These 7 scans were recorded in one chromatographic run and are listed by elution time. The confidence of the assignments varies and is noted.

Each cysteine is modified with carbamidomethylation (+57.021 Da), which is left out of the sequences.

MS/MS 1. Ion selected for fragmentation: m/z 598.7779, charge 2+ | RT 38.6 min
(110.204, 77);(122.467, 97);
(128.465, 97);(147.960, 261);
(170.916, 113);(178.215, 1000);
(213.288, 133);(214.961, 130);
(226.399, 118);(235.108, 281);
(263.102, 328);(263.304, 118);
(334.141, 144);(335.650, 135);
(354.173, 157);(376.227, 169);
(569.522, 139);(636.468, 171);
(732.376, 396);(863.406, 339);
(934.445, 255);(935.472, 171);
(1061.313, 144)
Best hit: DFAMSK[+114.0429]NNR (confidence 0.90)
Calculated mass: 1195.5404 Da
Bond coverage: 3 of 8
Species: Homo sapiens
Matched peaks: 732.376 y5, 863.406 y6, 263.102 b2, 235.108 a2, 934.445 y7, 334.141 b3

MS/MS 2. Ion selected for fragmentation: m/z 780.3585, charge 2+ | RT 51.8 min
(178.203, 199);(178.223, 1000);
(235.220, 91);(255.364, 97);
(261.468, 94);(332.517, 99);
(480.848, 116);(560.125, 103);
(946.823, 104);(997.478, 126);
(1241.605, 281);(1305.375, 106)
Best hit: GTCPFGSK[+114.0429]CLYR (confidence 0.60)
Matched peaks: 1241.605 y9, 997.478 y7

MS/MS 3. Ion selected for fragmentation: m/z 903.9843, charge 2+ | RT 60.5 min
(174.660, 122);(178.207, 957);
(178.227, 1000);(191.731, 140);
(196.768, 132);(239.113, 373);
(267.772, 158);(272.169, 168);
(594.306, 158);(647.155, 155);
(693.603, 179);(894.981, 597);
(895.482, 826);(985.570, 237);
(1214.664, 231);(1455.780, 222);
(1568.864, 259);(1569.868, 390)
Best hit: HTLNQIDSVK[+114.0429]VWPR (confidence 0.90)
Calculated mass: 1805.9537 Da
Bond coverage: 5 of 13
Species: Bos taurus
Matched peaks: 895.482 precursor-NH3 2+, 894.981 precursor-H2O 2+, 1569.868 y12 M+1, 239.113 b2, 1568.864 y12, 985.570 y7, 1455.780 y11, 272.169 y2, 594.306 b5

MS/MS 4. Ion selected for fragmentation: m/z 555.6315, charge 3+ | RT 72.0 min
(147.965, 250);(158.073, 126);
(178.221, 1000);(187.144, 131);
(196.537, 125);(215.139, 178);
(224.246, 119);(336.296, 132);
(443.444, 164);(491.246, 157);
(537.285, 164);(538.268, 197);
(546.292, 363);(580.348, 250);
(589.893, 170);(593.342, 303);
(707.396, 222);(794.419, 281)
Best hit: ELK[+114.0429]LLCSNSAFLR (confidence 0.90)
Calculated mass: 1663.8716 Da
Bond coverage: 3 of 12
Species: Homo sapiens
Matched peaks: 593.342 y5, 794.419 y7, 580.348 b4-H2O, 707.396 y6, 215.139 a2

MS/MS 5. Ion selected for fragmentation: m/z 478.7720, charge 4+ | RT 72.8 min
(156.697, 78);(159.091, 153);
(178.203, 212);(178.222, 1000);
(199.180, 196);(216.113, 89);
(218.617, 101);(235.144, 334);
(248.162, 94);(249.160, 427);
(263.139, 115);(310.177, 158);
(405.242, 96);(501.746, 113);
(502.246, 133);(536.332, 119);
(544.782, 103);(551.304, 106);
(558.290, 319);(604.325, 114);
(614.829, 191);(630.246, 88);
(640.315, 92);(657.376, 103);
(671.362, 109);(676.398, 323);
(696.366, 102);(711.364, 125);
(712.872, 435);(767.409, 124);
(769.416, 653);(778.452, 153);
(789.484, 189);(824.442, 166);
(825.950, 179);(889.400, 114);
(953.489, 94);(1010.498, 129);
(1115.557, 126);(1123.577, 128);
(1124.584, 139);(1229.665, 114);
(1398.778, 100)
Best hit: LGWVRPDLGELSK[+114.0429]VTK (confidence 0.85)
Calculated mass: 1911.0578 Da
Bond coverage: 5 of 15
Species: Homo sapiens
Matched peaks: 676.398 y5, 789.484 y6, 824.442 b7, 778.452 y13 2+, 159.091 W immonium, 1124.584 b10 M+1, 1123.577 b10, 248.162 y2

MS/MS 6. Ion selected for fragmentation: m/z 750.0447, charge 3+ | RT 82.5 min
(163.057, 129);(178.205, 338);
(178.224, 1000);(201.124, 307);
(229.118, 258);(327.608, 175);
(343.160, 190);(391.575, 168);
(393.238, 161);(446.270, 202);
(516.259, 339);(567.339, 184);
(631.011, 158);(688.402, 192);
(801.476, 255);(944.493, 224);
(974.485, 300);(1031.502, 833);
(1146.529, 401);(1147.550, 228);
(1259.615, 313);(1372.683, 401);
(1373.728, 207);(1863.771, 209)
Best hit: VEQMFQILLDPEEK[+114.0429]GTEK (confidence 0.70); alternatively VEQMFQILLDPEEKGTEK[+114.0429] (confidence 0.20)
The doubt is over which residue is modified.
Species: Homo sapiens
Matched peaks (best match): 1031.502 y8, 1372.683 y11, 1146.529 y9, 516.259 y8 2+, 1259.615 y10, 201.124 a2, 229.118 b2

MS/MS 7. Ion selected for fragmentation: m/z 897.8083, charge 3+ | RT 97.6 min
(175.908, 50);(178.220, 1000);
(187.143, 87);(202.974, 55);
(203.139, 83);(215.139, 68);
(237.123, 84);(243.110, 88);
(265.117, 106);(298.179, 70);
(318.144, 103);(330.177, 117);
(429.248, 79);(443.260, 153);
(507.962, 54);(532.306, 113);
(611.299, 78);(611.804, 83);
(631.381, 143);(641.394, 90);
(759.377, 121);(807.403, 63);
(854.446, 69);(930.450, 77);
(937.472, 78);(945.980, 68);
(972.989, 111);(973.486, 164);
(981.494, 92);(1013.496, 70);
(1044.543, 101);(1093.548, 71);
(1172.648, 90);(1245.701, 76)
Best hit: YTALDKWTNQLNSLNQAVVSK[+114.0429]LA (confidence 0.90)
Calculated mass: 2690.4028 Da
Bond coverage: 8 of 22
Species: Homo sapiens
Matched peaks: 973.486 b17-NH3 2+ M+1, 443.260 internal SK[+114.0429]L, 631.381 y5, 759.377 b13-H2O 2+, 532.306 y4, 972.989 b17-NH3 2+, 265.117 b2, 318.144 b3-H2O, 981.494 b17 2+, 237.123 a2, 611.804 b10 2+ M+1, 203.139 y2, 429.248 internal VSK[+114.0429], 611.299 b10 2+, 937.472 b16-NH3 2+, 1093.548 b9, 945.980 b16 2+

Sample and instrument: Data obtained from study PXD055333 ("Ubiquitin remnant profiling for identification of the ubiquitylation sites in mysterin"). Sample species: Homo sapiens. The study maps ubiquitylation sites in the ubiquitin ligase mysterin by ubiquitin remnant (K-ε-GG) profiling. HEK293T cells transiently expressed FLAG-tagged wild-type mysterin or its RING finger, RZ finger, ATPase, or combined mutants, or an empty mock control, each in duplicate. Experimental condition: strain: HEK293T; material: cells; extract: K-ε-GG ubiquitin remnant peptide enrichment. The proteins were cleaved with trypsin. Setup: Orbitrap Fusion Lumos, HCD.